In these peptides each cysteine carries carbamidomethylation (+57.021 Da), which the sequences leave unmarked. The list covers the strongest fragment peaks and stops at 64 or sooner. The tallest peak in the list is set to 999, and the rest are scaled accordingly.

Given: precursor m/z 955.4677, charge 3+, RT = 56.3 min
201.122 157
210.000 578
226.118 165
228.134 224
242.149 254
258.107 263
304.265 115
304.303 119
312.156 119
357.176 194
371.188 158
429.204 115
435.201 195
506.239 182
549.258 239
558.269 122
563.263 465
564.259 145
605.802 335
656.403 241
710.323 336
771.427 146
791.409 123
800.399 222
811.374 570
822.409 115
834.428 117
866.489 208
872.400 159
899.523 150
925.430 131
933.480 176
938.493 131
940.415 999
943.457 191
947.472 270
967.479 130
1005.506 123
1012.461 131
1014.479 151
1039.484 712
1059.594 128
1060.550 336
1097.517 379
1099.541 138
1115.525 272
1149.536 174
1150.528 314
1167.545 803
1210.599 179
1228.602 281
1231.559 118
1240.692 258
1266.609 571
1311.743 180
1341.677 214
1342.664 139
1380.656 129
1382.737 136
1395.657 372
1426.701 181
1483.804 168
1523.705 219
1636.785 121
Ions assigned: 435.201: y3 +MER | 506.239: y4 +A | 563.263: y5 +G | 710.323: y6 +F | 811.374: y7 +T | 940.415: y8 +E | 1039.484: y9 +V | 1167.545: y10 +Q | 1266.609: y11 +V | 1395.657: y12 +E | 1523.705: y13 +Q | 1636.785: y14 +L | 872.400: b8 | 1014.479: b10 +AA | 1115.525: b11 +T | 558.269: b11^2+ | 1228.602: b12 +I | 1341.677: b13 +L | 1149.536: y10-18 | 1150.528: y10-17 | 925.430: b9-18 | 1097.517: b11-18 | 549.258: b11-18^2+ | 1210.599: b12-18 | 605.802: b12-18^2+ | 228.134: int. VQ | 242.149: int. LQ | 258.107: int. QE | 357.176: int. QEV
Likeliest peptide: EAEGKIDEAATILQEVQVETFGAMER
P(correct): 0.99
Bonds covered: 15 of 25; Organism: Toxoplasma gondii; Stretches of unproven order: E1-E8, M24-R26

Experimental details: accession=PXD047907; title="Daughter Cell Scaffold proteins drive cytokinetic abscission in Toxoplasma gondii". The sample under study is from Toxoplasma gondii GT1. The study characterises Daughter Cell Scaffold proteins (DCS1, DCS2, PP2A-B2/DCS3) needed for cytokinetic abscission in Toxoplasma gondii tachyzoites. HA-tagged auxin-degradable strains and the parental Tir1 strain were used in anti-HA co-immunoprecipitations, with input and bound fractions analysed by mass spectrometry to find interacting partners. Recorded for this sample: material: tachyzoites. The digest was prepared with trypsin. Run on Q Exactive.